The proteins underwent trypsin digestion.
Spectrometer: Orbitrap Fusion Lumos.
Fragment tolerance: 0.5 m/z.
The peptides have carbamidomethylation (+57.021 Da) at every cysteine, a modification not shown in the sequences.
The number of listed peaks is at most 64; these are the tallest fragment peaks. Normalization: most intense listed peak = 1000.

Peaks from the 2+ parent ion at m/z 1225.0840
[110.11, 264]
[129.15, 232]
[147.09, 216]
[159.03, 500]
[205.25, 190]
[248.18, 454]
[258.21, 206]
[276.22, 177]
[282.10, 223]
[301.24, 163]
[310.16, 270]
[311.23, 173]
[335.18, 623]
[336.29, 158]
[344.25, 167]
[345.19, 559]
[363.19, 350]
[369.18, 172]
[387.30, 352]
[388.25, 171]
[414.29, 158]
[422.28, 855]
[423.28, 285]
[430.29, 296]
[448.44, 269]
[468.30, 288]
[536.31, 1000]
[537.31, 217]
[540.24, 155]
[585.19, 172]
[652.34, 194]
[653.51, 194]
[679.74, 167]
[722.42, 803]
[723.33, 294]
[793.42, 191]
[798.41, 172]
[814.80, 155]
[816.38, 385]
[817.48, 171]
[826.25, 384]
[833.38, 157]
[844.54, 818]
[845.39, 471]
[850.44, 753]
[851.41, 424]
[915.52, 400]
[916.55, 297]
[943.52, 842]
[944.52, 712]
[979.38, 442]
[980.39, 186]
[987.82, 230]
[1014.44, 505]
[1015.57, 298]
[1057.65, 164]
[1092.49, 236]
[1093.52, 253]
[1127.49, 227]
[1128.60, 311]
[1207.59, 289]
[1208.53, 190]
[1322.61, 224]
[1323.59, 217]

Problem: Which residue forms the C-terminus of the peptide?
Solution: Lysine (K)

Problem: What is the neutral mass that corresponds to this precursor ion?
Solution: Mass (neutral) 2448.153 Da, computed as (m/z − 1.00728) × 2.

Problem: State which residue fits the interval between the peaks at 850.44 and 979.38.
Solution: The interval measures 128.94 and matches glutamate (E), residue mass 129.04.

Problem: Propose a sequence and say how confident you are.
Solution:
1. FGASISGSHVAIDDIEGAWNSSTK | 99%

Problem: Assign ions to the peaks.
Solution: 110.11: imm H | 129.15: y1-H2O+ | 147.09: y1+ | 159.03: imm W | 205.25: b2+ | 248.18: y2+ or a3+ | 258.21: b3-H2O+ | 276.22: b3+ | 335.18: y3+ | 345.19: b4-H2O+ | 363.19: b4+ | 422.28: y4+ | 423.28: y4+ M+1 | 536.31: y5+ | 537.31: y5+ M+1 | 722.42: y6+ | 723.33: y6+ M+1 | 793.42: y7+ | 833.38: y8-NH3+ | 844.54: b9+ | 845.39: b9+ M+1 | 850.44: y8+ | 851.41: y8+ M+1 | 915.52: y17++ or a10+ | 943.52: b10+ | 979.38: y9+ | 980.39: y9+ M+1 | 1014.44: b11+ | 1015.57: b11+ M+1 | 1092.49: y10+ | 1127.49: b12+ | 1207.59: y11+ | 1208.53: y11+ M+1 | 1322.61: y12+ | 1323.59: y12+ M+1

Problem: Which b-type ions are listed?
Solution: b2, b3, b4, b9, b10, b11 and b12.